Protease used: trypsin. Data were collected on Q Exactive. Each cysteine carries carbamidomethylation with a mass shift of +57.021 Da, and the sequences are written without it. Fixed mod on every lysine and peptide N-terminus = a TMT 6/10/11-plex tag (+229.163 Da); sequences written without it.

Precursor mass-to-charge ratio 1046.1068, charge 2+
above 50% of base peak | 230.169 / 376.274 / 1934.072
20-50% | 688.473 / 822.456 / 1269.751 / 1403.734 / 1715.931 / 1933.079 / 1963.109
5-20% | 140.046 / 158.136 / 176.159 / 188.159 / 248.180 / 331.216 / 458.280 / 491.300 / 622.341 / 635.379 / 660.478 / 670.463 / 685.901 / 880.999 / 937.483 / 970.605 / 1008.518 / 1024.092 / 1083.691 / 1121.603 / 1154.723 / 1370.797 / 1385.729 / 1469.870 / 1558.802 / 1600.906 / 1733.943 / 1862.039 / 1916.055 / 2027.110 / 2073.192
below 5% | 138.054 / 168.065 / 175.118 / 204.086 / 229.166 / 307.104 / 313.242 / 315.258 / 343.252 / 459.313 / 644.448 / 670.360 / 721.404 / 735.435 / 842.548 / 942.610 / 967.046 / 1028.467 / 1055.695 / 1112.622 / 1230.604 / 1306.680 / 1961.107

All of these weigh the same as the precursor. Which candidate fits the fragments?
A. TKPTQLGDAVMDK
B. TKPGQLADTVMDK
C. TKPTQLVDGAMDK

B

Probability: 0.99
Ion assignments:
230.169 → cleaved tag
331.216 → b1
376.274 → y1
491.300 → y2
622.341 → y3
635.379 → b8^2
660.478 → a2
670.463 → b2-18
685.901 → b9^2
688.473 → b2
721.404 → y4
735.435 → b10^2
822.456 → y5
842.548 → b4
880.999 → y12^2
937.483 → y6
942.610 → a5
970.605 → b5
1008.518 → y7
1055.695 → a6
1083.691 → b6
1121.603 → y8
1154.723 → b7
1269.751 → b8
1306.680 → y10
1370.797 → b9
1385.729 → y11-18
1403.734 → y11
1469.870 → b10
1600.906 → b11
1715.931 → b12